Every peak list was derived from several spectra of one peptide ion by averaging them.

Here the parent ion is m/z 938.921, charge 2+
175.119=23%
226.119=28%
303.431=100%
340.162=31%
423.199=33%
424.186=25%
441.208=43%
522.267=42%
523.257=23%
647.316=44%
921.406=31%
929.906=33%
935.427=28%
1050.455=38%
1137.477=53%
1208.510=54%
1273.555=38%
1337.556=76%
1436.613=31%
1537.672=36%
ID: NPQTVEASESSNPM(ox)VDR
Posterior probability: 99%
Elemental formula: C74H121N23O32S
Calculated mass: 1875.8269 Da
Share of listed intensity explained: 79%
Bond coverage: 8 of 16
Annotation: y1 175.119; internal PQ 226.119; b3 340.162; b4-H2O 423.199; b4-NH3 424.186; b4 441.208; b5-H2O 522.267; b5-NH3 523.257; y8 921.406; p-H2O++ 929.906; y9 1050.455; y10 1137.477; y11 1208.510; y12-CH4SO 1273.555; y12 1337.556; y13 1436.613; y14 1537.672

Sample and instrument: organism=Escherichia coli. Which fragmentation method? HCD.